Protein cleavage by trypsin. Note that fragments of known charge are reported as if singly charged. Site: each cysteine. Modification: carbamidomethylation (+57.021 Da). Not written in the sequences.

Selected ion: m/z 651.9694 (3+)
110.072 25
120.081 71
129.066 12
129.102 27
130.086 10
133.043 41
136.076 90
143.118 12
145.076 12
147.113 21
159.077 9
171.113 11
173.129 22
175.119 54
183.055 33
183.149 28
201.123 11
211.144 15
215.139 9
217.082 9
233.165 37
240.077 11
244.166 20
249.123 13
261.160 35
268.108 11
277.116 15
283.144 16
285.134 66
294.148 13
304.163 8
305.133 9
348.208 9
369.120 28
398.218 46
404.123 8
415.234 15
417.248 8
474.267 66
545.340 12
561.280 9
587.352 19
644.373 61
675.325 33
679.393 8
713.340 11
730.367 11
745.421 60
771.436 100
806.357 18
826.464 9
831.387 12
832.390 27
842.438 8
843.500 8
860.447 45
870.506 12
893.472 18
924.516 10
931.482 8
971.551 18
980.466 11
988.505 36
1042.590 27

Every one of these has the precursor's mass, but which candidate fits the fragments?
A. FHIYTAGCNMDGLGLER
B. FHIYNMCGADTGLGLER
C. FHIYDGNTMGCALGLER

B

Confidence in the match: 99%
Fragment annotation:
175.12  y1 +R
304.16  y2 +E
417.25  y3 +L
474.27  y4 +G
587.35  y5 +L
644.37  y6 +G
745.42  y7 +T
860.45  y8 +D
931.48  y9 +A
988.51  y10 +G
285.13  b2 +FH
398.22  b3 +I
561.28  b4 +Y
675.33  b5 +N
842.44  y8-H2O
129.07  internal GA
143.12  internal GL-CO
159.08  internal TG
171.11  internal GL
217.08  internal DT
404.12  internal CGAD
110.07  Imm-H
120.08  Imm-F
133.04  Imm-C(cam)
136.08  Imm-Y